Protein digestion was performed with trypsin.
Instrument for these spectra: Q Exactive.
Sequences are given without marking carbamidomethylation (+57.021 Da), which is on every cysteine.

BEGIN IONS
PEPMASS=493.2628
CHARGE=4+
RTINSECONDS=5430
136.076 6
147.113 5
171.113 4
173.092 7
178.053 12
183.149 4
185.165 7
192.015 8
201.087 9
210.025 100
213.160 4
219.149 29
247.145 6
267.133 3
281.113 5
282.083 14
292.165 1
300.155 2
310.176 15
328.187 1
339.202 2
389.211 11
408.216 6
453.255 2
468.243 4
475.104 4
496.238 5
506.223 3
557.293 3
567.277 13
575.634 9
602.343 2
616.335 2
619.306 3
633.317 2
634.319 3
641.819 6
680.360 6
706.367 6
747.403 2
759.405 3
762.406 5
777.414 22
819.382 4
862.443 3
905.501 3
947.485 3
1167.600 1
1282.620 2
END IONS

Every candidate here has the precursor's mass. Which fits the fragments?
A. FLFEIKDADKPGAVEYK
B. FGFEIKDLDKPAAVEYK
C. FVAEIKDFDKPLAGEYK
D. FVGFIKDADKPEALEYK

FVAEIKDFDKPLAGEYK, choice C. Ion types: b and y; matched: 2 for A, 7 for B, 15 for C and 4 for D.

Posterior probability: 99%
Identified fragments: 147.113: y_1; 310.176: y_2; 496.238: y_4; 567.277: y_5; 680.360: y_6; 777.414: y_7; 389.211: y_7^2; 905.501: y_8; 453.255: y_8^2; 1167.600: y_10; 1282.620: y_11; 641.819: y_11^2; 762.406: y_13^2; 862.443: y_15^2; 247.145: b_2; 292.165: y_2-18; 759.405: y_7-18; 219.149: a_2; 300.155: internal-VAE; 339.202: internal-PLAG; 468.243: internal-PLAGE; 506.223: internal-KDFD; 136.076: imm. Y